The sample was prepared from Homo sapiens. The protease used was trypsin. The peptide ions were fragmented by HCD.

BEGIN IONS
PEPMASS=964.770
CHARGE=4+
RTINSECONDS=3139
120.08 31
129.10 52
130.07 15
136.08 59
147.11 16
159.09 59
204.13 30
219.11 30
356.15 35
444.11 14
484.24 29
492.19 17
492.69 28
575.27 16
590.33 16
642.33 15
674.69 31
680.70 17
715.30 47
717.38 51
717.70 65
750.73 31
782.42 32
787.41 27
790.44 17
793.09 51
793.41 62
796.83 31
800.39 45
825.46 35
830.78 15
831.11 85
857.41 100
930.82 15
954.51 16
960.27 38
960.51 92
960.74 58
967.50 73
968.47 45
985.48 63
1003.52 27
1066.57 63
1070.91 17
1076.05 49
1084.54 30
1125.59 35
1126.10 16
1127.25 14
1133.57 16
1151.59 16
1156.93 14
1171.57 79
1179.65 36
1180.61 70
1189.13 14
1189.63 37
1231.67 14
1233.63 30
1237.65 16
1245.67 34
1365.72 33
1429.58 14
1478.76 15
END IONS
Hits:
#1 (+42.01)-GLYRIRVSTGASLYAGSNNQVQLWLVGQHGEAALGK (confidence 90%)
Mods: acetylation on the N-terminus; Calculated mass: 3855.0180 Da; Explained intensity: 51%; Cleavages seen: 14 of 35; Source protein: Polyunsaturated fatty acid lipoxygenase ALOX15 (ALOX15, P16050); Location: 2-37; Organism: Homo sapiens
Labelled peaks:
- 960.51: precursor-17^4
- 831.11: b23^3
- 967.50: y10
- 1180.61: b33^3
- 717.70: b20^3
- 1066.57: y11
- 793.41: b22^3
- 159.09: immonium W
- 136.08: immonium Y
- 129.10: y1-18
- 1076.05: b20^2
- 960.27: precursor-18^4
- 1189.63: b22^2
- 1179.65: y12
- 1125.59: b21^2
- 1365.72: y13
- 782.42: y8
- 750.73: b21^3
- 204.13: y2
- 484.24: y10^2
- 1003.52: b19-17^2
- 790.44: b14^2
- 1237.65: b23-17^2
- 590.33: y12^2
- 147.11: y1
- 1478.76: y29^2
- 930.82: b25^3
- 1156.93: b32^3